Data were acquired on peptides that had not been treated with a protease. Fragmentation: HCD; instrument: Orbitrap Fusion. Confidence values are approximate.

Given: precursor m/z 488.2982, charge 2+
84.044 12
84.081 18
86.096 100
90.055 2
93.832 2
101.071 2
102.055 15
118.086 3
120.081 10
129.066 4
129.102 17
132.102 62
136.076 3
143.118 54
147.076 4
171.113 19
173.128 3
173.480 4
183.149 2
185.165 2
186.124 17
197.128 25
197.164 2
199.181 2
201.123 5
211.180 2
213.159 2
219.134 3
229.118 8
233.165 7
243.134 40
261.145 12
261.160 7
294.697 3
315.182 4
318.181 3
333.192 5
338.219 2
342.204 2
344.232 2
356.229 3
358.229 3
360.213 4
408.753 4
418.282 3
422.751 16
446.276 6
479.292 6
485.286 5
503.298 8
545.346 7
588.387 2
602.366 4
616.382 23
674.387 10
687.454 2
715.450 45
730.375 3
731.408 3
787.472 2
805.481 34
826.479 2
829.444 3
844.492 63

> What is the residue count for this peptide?
9 amino acid residues.

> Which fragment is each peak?
132.102: y1 +I; 261.145: y2 +E; 360.213: y3 +V; 805.481: y7; 171.113: b2 +GI; 356.229: b4 +GK; 503.298: b5 +F; 616.382: b6 +I; 715.450: b7 +V; 358.229: b7++; 844.492: b8 +E; 422.751: b8++; 243.134: y2-H2O; 342.204: y3-H2O; 787.472: y7-H2O; 338.219: b4-H2O; 485.286: b5-H2O; 826.479: b8-H2O; 143.118: a2; 588.387: a6; 687.454: a7; 479.292: parent-H2O++; 185.165: internal IV-CO; 186.124: internal GK; 201.123: internal VE-CO; 213.159: internal IV; 229.118: internal VE; 233.165: internal FI-CO; 261.160: internal FI; 333.192: internal GKF; 446.276: internal IGKF; 84.044: imm E-H2O; 84.081: imm K-NH3; 86.096: imm L/I; 102.055: imm E; 120.081: imm F

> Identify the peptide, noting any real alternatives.
GIGKFIVEI (confidence 99%)

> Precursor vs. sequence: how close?
m/z (calc) = 488.2973; error = +1.8 ppm.